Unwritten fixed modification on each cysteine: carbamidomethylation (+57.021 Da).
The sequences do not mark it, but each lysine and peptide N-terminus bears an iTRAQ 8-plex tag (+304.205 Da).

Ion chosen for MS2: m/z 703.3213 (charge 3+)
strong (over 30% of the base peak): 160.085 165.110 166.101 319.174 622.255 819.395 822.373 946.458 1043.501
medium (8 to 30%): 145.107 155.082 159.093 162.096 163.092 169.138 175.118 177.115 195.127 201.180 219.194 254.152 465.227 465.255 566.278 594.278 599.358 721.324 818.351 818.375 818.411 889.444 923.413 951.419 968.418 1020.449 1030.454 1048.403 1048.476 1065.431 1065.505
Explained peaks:
| m/z | ion |
|---|---|
| 175.12 | y1 |
| 319.17 | y3 |
| 622.26 | y6 |
| 721.32 | y7 |
| 818.38 | y8 |
| 946.46 | y10 |
| 1043.50 | y11 |
| 594.28 | b2 |
| 822.37 | b4 |
| 951.42 | b5 |
| 923.41 | a5 |
| 254.15 | int. PVG |
Best candidate: CENNENPGAPVGMDGSR, very strong
Mods: only the fixed ones
Formula: C76[13C]7H134N27[15N]O32S2
Monoisotopic mass: 2106.9366 Da
Mass error: +2.6 ppm
Backbone bonds with an ion: 10 of 16
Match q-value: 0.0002
Source protein: Raftlin, lipid raft linker 1 (RFTN1, A0ABI7YLI6)
Species: Felis catus
Precursor neutral mass: 2106.942 Da
Residues the ladder does not order: C1-E2, G8-A9, G12-D14, G15-S16

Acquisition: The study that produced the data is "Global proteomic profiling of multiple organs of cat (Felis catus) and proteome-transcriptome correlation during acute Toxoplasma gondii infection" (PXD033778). The biological source of the sample is Felis catus. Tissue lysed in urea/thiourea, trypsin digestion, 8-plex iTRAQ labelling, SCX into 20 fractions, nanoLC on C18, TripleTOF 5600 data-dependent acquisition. Experimental condition: time: 7 days post-infection. Peptides were produced with trypsin as the protease. The instrument was TripleTOF 5600.